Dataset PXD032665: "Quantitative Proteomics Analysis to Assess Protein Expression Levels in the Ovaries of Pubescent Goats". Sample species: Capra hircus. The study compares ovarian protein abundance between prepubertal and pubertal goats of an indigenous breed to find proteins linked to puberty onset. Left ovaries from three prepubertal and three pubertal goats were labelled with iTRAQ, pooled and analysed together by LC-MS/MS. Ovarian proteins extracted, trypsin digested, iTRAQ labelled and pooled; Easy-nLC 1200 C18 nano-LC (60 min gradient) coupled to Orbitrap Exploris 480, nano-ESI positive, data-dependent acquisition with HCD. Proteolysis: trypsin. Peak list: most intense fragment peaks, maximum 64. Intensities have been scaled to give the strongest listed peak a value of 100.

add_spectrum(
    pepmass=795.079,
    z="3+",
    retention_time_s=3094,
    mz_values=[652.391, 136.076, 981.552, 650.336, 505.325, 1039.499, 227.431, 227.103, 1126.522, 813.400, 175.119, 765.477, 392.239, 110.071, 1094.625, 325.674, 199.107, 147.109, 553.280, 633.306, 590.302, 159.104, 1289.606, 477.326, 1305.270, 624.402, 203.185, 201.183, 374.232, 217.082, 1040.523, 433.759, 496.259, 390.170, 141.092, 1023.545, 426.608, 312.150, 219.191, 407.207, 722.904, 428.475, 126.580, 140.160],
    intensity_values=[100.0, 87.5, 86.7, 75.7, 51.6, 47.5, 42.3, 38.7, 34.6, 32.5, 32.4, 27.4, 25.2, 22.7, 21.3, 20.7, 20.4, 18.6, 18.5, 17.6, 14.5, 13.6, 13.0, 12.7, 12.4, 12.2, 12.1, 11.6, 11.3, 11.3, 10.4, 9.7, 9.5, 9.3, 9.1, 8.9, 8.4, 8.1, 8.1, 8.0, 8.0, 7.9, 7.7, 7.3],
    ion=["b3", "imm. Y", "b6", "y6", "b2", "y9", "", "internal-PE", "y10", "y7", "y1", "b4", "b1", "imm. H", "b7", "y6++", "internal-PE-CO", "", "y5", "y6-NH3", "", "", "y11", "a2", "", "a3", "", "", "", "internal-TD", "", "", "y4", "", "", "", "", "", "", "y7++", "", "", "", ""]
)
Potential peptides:
1) [iTRAQ8plex]-SLFLTDLYSPEYPGPSHR [confident]
Mods: an iTRAQ 8-plex tag on the N-terminus | Molecular formula: C103[13C]7H163N26[15N]O32 | Monoisotopic mass: 2382.2163 Da | Cleavages seen: 13 of 17 | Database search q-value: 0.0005 | Neutral mass: 2382.215 Da | Termini: one end was not made by the enzyme | Residues the ladder does not order: T5-D6, P10-E11, P15-H17